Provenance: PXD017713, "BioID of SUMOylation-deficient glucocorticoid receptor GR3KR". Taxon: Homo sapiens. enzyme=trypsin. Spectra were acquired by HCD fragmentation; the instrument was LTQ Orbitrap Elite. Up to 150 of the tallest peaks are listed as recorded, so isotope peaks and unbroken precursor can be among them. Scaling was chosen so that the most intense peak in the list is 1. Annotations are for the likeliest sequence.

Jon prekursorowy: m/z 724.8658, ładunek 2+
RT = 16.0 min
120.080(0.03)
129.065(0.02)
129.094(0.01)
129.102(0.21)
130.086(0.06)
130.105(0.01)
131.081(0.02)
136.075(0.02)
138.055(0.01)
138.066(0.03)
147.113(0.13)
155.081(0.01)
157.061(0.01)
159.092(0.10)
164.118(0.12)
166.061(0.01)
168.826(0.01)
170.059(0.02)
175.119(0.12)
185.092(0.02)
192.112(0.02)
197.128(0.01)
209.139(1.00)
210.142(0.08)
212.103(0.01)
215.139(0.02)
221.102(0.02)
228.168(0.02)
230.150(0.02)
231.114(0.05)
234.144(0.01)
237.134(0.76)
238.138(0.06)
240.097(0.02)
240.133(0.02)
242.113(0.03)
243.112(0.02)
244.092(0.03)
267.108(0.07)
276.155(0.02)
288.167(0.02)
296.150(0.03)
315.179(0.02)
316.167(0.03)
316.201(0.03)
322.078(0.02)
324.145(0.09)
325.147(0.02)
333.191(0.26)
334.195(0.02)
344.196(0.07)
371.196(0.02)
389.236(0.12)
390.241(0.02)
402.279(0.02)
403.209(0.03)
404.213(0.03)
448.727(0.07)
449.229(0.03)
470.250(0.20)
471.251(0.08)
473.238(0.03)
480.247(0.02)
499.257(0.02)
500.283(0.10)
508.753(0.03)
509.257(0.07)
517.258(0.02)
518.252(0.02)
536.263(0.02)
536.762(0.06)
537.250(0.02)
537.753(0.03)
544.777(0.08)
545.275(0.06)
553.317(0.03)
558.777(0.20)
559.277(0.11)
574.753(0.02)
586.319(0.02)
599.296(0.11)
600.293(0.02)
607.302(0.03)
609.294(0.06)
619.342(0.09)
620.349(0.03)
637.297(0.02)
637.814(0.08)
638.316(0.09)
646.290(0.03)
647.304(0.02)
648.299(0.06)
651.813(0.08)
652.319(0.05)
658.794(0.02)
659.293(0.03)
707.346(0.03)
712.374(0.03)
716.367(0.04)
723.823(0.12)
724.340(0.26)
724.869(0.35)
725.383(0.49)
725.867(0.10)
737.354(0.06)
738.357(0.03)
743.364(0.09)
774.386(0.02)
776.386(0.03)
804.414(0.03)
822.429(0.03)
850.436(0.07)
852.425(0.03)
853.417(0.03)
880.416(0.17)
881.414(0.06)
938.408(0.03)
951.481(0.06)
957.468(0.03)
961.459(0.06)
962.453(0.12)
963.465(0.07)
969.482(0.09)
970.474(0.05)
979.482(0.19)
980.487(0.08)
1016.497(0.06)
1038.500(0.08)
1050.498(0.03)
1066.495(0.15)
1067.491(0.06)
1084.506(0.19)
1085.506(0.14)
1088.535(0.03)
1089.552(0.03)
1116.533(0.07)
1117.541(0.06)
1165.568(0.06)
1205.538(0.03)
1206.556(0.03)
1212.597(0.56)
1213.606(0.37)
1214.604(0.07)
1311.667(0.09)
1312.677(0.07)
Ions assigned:
y1-H2O 129.102
y1-NH3 130.086
y1-H2O iso1 130.105
y1 147.113
W immonium 159.092
a2 209.139
a2 iso1 210.142
internal VK 228.168
b2 237.134
b2 iso1 238.138
internal EH 267.108
b5-H2O^2+ 296.150
y2-H2O 315.179
y2-NH3 316.167
internal HW 324.145
internal HW iso1 325.147
y2 333.191
y2 iso1 334.195
y3 470.250
y3 iso1 471.251
b9^2+ 558.777
b9^2+ iso1 559.277
y4 599.296
b5 609.294
b10^2+ 651.813
b10^2+ iso1 652.319
y5 712.374
prec^2+ 724.869
b6 737.354
b6 iso1 738.357
y6-H2O 822.429
b7 850.436
a8 951.481
b8-H2O 961.459
b8-NH3 962.453
b8-NH3 iso1 963.465
y7 969.482
b8 979.482
b8 iso1 980.487
y8-H2O 1066.495
y8-H2O iso1 1067.491
y8 1084.506
y8 iso1 1085.506
b9 1116.533
b9 iso1 1117.541
y9 1212.597
y9 iso1 1213.606
y9 iso2 1214.604
y10 1311.667
y10 iso1 1312.677
Candidates, best first:
- HVKDEQIEHWK: firm, 99%
Calculated monoisotopic mass: 1447.7208 Da
Backbone bonds with an ion: 10 of 10
Protein match: Lysine-specific histone demethylase 1A (KDM1A, O60341)
Location: 422-432
Stretches of unproven order: none